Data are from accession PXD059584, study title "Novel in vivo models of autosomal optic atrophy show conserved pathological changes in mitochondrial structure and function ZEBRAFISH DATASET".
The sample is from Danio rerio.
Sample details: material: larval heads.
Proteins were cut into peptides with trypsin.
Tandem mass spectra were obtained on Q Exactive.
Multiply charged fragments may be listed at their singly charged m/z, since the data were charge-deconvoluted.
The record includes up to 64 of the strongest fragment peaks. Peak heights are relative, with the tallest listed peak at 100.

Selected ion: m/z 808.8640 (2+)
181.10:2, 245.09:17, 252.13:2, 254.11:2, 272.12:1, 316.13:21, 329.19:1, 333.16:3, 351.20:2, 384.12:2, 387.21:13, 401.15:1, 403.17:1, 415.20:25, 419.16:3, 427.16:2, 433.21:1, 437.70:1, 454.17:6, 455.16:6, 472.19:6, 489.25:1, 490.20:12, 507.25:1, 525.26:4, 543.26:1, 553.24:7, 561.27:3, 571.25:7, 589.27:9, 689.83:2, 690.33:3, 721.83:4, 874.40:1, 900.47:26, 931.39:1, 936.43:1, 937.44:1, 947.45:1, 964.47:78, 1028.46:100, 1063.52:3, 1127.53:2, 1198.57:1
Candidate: SSPM[Oxidation]AVPGPM[Dioxidation]GPMGPR
Match probability: 75%
Alternatives: SSPM[Oxidation]AVPGPMGPM[Dioxidation]GPR [10%]
Species: Danio rerio; Observed mass: 1615.713 Da
Peaks accounted for, assuming the first: 329.19 -> y3 | 874.40 -> y8 | 437.70 -> y8^2+ | 1028.46 -> y10 | 1127.53 -> y11 | 1198.57 -> y12 | 721.83 -> y14^2+ | 272.12 -> b3 | 419.16 -> b4 | 490.20 -> b5 | 589.27 -> b6 | 689.83 -> y14-CH4SO^2+ | 254.11 -> b3-H2O | 401.15 -> b4-H2O | 472.19 -> b5-H2O | 571.25 -> b6-H2O | 561.27 -> a6 | 252.13 -> PGP internal | 316.13 -> PM[Oxidation]A internal | 351.20 -> VPGP internal | 403.17 -> SPM[Oxidation]A internal | 415.20 -> PM[Oxidation]AV internal | 690.33 -> y14-CH4SO^2+ iso1